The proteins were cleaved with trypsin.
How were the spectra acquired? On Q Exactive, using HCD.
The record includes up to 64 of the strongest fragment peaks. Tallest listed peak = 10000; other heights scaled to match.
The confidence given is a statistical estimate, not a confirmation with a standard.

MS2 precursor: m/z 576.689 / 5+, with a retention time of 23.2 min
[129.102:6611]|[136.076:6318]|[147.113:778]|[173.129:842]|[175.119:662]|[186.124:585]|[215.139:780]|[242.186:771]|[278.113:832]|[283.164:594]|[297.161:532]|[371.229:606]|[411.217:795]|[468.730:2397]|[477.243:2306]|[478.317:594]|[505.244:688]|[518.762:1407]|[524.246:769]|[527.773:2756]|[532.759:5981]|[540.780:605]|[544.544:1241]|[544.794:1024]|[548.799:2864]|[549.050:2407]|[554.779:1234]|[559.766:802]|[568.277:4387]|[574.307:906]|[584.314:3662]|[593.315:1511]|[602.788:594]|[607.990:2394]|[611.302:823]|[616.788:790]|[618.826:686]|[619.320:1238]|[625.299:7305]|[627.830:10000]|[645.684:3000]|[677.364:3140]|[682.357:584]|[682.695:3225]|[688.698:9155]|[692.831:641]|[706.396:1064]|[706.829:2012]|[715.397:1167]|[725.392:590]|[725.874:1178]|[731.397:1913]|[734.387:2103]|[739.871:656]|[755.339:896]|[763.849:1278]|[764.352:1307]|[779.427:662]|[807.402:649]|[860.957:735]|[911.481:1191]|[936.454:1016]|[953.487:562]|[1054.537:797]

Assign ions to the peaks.
y11++	627.83
b11++	625.30
y1-H2O	129.10
imm Y	136.08
b9++	532.76
b10++	568.28
y10++	584.31
y12++	677.36
y9++	527.77
b8++	468.73
y8++	477.24
y13++	734.39
b12++	706.83
b5	593.32
y9-H2O++	518.76
b13++ 13C	764.35
b13++	763.85
y11-NH3++	619.32
y13-NH3++	725.87
b6	706.40
b8	936.45
b13-NH3++	755.34
int. NY	278.11
b10-NH3++	559.77
y9	1054.54
b7++	411.22
b11-NH3++	616.79
int. LT	215.14
y1	147.11
b9-NH3++	524.25
y11-H2O++	618.83
y14-NH3++	807.40
y8	953.49
b5++	297.16

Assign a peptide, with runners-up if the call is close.
IRDAHLDDQANYNVSLTNHRGENVK
How sure: very strong, 99%

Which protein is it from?
Titin (TTN, Q8WZ42), residues 13625 to 13649.